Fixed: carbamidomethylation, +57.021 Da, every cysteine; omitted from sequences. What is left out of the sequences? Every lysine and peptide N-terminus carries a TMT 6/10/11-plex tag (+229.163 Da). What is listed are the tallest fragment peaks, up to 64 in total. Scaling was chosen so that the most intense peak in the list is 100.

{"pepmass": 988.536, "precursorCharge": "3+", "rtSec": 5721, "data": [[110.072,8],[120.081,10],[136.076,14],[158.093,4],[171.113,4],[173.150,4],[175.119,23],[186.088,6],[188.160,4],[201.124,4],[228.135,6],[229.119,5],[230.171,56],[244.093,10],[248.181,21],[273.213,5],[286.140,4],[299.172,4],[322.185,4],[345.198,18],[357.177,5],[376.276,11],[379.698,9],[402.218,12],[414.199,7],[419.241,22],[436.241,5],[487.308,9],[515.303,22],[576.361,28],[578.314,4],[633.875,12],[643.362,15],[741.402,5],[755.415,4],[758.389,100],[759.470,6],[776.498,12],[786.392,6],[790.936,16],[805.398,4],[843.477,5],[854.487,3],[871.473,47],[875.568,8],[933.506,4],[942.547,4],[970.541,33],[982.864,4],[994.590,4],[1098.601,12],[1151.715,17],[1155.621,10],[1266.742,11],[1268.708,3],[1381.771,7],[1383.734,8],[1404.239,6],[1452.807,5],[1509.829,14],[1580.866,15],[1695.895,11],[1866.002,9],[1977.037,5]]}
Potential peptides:
  DGLQDLVQGLDAGADDYLVKPFR (confident)
PTMs: only the fixed ones | Elemental formula: C127[13C]8H213N31[15N]2O41 | Explained intensity: 87% | Backbone bonds with an ion: 21 of 22 | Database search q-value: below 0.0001 | Precursor neutral mass: 2962.586 Da
Interpreted peaks: {"F immonium": 120.08, "Y immonium": 136.08, "y1-17": 158.09, "internal-GL": 171.11, "y1": 175.12, "internal-QG": 186.09, "internal-DL-28": 201.12, "internal-VQ": 228.14, "internal-DL": 229.12, "whole tag": 230.17, "internal-QD": 244.09, "internal-GLD": 286.14, "internal-GLQ": 299.17, "y2": 322.19, "b1": 345.20, "internal-LQD": 357.18, "b2": 402.22, "internal-GLQD": 414.20, "y3": 419.24, "a3": 487.31, "b3": 515.30, "y7^2+": 576.36, "y8^2+": 633.88, "b4": 643.36, "y11^2+": 755.42, "b5": 758.39, "y4-17": 759.47, "y4": 776.50, "y12^2+": 790.94, "a6": 843.48, "b6": 871.47, "y5": 875.57, "y15^2+": 933.51, "a7": 942.55, "b7": 970.54, "precursor-17^3+": 982.86, "b8": 1098.60, "y7": 1151.72, "b9": 1155.62, "y8": 1266.74, "b10": 1268.71, "y9": 1381.77, "b11": 1383.73, "y10": 1452.81, "y11": 1509.83, "y12": 1580.87, "y13": 1695.90, "y15": 1866.00, "y16-17": 1977.04}

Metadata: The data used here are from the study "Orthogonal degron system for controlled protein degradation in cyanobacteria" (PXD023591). This sample is of Synechococcus elongatus PCC 7942 = FACHB-805 origin. Proteins were proteolysed with trypsin.